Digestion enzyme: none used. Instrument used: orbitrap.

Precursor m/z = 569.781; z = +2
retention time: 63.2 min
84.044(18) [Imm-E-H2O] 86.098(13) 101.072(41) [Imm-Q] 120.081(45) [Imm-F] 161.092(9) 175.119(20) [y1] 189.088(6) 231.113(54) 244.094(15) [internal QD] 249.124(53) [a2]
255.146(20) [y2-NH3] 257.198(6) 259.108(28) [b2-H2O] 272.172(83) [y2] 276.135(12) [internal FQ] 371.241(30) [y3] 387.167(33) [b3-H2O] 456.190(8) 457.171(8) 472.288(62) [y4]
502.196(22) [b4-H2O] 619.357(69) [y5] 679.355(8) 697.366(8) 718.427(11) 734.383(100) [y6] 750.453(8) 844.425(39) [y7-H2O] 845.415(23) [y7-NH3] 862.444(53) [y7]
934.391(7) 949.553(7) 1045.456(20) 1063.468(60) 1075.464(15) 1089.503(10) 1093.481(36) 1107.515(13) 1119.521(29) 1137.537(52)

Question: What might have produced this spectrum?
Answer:
1) EFQDFTVPR	firm